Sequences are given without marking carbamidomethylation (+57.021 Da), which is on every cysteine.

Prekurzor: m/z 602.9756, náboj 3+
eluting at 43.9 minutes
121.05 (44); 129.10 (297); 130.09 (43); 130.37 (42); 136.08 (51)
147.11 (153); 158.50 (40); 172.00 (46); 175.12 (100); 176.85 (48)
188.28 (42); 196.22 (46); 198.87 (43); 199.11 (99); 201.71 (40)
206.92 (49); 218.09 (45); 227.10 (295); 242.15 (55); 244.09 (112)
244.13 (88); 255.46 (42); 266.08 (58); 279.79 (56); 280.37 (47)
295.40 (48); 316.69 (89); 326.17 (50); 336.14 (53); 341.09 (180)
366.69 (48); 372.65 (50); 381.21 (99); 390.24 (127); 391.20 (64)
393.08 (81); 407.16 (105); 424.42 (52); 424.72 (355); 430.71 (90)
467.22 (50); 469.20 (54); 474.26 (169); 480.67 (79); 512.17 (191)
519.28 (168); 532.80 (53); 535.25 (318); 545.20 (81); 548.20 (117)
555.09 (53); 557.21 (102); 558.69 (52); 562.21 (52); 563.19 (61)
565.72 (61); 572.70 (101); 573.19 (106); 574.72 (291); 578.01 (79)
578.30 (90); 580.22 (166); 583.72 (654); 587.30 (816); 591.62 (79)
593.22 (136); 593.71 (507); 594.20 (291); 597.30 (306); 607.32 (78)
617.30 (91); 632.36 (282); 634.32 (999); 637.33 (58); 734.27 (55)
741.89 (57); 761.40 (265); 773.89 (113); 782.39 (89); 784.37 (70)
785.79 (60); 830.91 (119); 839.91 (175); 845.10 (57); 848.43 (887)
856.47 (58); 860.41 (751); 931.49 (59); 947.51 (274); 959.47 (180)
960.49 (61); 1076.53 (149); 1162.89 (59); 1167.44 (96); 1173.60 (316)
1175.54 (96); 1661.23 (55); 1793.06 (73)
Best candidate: KDQYVPEVSELEKDK
Probability: 99%
Modified residues: none
Formula: C79H127N19O29
Calculated monoisotopic mass: 1805.9047 Da
Precursor mass error: +0.1 ppm
Bond coverage: 12 of 14
Measured neutral mass: 1805.905 Da
Order not fixed by the main ion series: Q3-Y4, K13-D14
Fragment assignments: 129.10 is y1-H2O, 130.09 is y1-NH3, 136.08 is Imm-Y, 147.11 is y1, 227.10 is b2-NH3, 244.09 is int DQ, 244.13 is b2, 316.69 is y5²⁺, 326.17 is int VPE, 381.21 is y6²⁺, 390.24 is y3, 391.20 is int QYV, 407.16 is int DQY, 424.72 is y7²⁺, 430.71 is b7²⁺, 474.26 is y8²⁺, 519.28 is y4, 535.25 is b4, 578.30 is y10-H2O²⁺, 587.30 is y10²⁺, 597.30 is parent-NH3³⁺, 617.30 is b5-NH3, 632.36 is y5, 634.32 is b5, 761.40 is y6, 773.89 is y13-NH3²⁺, 782.39 is y13²⁺, 830.91 is b14²⁺, 839.91 is y14²⁺, 848.43 is y7, 860.41 is b7, 931.49 is a8, 947.51 is y8, 959.47 is b8, 1076.53 is y9, 1173.60 is y10, 1175.54 is b10

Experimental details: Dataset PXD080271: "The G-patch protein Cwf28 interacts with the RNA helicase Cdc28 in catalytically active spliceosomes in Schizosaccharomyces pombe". Derived from Schizosaccharomyces pombe. The study asks which proteins associate with the essential fission yeast G-patch protein Cwf28, to place it within the spliceosome. Native Cwf28-containing complexes were isolated by tandem affinity purification from a TAP-tagged strain and identified by LC-MS/MS. Two biological replicates were each measured in technical duplicate, with no control pulldown. Sample conditions: strain: h- cwf28-TAP::KanMX4; genotype: Cwf28 C-terminally TAP-tagged; material: tandem affinity purification eluate from cells; treatment: bait: Cwf28-TAP; medium: YE + 5S, 32 °C; extract: tandem affinity purification, tryptic digest. The sample was digested using trypsin. The fragmentation method was HCD, and the measurements were made on LTQ Orbitrap Elite.